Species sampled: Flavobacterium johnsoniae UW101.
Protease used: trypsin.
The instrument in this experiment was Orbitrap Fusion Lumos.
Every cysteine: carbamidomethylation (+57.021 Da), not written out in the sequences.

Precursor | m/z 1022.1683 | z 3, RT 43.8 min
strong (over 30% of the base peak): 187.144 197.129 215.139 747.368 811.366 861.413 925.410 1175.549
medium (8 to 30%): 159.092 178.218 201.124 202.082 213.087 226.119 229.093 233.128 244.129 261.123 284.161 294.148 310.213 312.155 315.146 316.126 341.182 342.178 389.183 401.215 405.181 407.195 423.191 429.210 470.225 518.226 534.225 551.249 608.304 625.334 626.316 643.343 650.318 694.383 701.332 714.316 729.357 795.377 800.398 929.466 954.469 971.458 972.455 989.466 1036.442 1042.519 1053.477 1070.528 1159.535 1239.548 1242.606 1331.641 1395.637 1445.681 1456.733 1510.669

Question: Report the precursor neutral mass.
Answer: It comes to 3063.483 Da, via (m/z − 1.00728) × 3.

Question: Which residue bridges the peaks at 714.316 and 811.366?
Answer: The interval measures 97.050 and matches proline (P), residue mass 97.053.

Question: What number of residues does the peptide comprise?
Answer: The peptide has 25 residues.

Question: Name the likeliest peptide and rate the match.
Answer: LTLSNNIFYDKFVNGVWQNPYQEM(+15.99)K
Chance of being right: 99%
Alternative assignments: none

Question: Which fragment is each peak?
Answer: y(2)+ 294.148 | y(3)+ 423.191 | y(4)+ 551.249 | y(5)+ 714.316 | y(6)+ 811.366 | y(7)+ 925.410 | y(8)+ 1053.477 | y(9)+ 1239.548 | y(11)+ 1395.637 | b(2)+ 215.139 | b(6)+ 643.343 | y(3)-H2O+ 405.181 | y(4)-NH3+ 534.225 | y(5)-CH4SO+ 650.318 | y(6)-CH4SO+ 747.368 | y(7)-CH4SO+ 861.413 | y(8)-CH4SO+ 989.466 | y(8)-NH3+ 1036.442 | y(9)-CH4SO+ 1175.549 | y(11)-CH4SO+ 1331.641 | y(12)-CH4SO+ 1445.681 | b(2)-H2O+ 197.129 | b(3)-H2O+ 310.213 | b(6)-H2O+ 625.334 | b(6)-NH3+ 626.316 | a(2)+ 187.144 | internal LS 201.124 | internal SN 202.082 | internal NN 229.093 | internal PY-CO 233.128 | internal DK 244.129 | internal PY 261.123 | internal WQ 315.146 | internal SNN 316.126 | internal NNI 342.178 | internal PYQ 389.183 | internal YDK 407.195 | internal LSNN 429.210 | internal PYQE 518.226 | imm. W 159.092

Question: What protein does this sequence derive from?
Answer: T9SS type A sorting domain-containing protein (Fjoh_3777, A5FDD4), residues 137 to 161.